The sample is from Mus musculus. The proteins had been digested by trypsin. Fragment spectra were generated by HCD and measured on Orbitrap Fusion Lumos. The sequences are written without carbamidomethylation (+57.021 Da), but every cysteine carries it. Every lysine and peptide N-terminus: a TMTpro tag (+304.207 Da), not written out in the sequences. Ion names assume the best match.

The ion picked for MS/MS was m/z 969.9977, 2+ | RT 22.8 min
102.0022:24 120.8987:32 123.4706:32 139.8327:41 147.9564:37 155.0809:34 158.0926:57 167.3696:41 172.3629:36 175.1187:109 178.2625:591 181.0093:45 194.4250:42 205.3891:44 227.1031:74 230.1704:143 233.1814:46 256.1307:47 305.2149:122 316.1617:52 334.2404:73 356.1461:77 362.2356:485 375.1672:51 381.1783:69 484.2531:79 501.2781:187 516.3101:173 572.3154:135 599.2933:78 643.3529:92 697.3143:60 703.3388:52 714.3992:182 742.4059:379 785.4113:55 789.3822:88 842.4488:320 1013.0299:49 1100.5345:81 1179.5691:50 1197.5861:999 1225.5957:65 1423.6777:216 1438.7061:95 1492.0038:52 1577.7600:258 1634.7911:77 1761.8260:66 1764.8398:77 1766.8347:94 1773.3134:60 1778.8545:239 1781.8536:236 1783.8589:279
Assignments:
175.1187 → y1 +R
501.2781 → y5
572.3154 → y6 +A
643.3529 → y7 +A
842.4488 → y10 +GAA
1100.5345 → y12 +EE
1197.5861 → y13 +P
599.2933 → y13^2+
1423.6777 → y15 +PE
1577.7600 → y17 +PG
789.3822 → y17^2+
362.2356 → b1 +G
516.3101 → b3 +PG
742.4059 → b5 +PE
1225.5957 → b10
1438.7061 → b13 +AAA
158.0926 → y1-17
316.1617 → y3-17
484.2531 → y5-17
1179.5691 → y13-18
703.3388 → y15-18^2+
334.2404 → a1
155.0809 → int. PG
227.1031 → int. PE
256.1307 → int. PAS
356.1461 → int. EPE
381.1783 → int. PGPE
305.2149 → cleaved tag
Best hit: GPGPEPEEGAAAAPASAR 0.99
Formula: C76[13C]7H132N22[15N]2O29; Precursor mass error: +2.1 ppm; Intensity explained: 62%; Bond coverage: 10 of 17; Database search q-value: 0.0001; Taxon: Mus musculus; Neutral mass: 1937.981 Da; Order not shown by the fragments: P2-G3, P4-E5, G9-A10, P14-A17